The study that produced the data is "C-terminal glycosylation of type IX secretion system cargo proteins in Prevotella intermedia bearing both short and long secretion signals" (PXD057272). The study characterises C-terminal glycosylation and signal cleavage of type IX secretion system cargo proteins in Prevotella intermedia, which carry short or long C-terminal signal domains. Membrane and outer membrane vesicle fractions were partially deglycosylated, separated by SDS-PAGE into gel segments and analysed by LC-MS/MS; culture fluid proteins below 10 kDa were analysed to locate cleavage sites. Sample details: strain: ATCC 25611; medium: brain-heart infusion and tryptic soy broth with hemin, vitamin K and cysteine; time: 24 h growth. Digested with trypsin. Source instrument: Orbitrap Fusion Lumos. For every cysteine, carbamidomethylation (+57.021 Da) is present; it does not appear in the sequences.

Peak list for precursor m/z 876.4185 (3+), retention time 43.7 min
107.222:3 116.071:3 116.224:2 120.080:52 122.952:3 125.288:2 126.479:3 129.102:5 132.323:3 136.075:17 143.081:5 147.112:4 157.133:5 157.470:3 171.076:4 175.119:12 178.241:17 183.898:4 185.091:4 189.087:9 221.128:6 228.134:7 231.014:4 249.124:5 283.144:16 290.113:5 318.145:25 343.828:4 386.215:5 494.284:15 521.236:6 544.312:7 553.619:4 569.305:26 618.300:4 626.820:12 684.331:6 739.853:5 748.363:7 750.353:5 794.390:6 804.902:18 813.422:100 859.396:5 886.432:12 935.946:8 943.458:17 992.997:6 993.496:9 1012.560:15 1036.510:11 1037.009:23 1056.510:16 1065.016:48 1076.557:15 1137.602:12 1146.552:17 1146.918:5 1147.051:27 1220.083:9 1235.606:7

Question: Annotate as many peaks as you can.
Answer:
120.080 → imm F
136.075 → imm Y
171.076 → b2-H2O
175.119 → y1
189.087 → b2
221.128 → int. TF-CO
249.124 → int. TF
318.145 → b3-H2O
494.284 → y3
569.305 → y10(2+)
618.300 → y11-NH3(2+)
626.820 → y11(2+)
684.331 → y12(2+)
739.853 → y13-NH3(2+)
748.363 → y13(2+)
750.353 → y6-NH3
804.902 → y14(2+)
886.432 → y15(2+)
943.458 → y16(2+)
992.997 → y17(2+)
993.496 → y17(2+) M+1
1036.510 → y18(2+)
1037.009 → y18(2+) M+1
1056.510 → y19-NH3(2+)
1065.016 → y19(2+)
1137.602 → y10
1146.552 → y20(2+)
1147.051 → y20(2+) M+1
1220.083 → y21(2+)
1235.606 → y11-NH3

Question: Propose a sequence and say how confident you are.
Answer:
1. STFYGSVNYLQDDGITVASDYRR, firm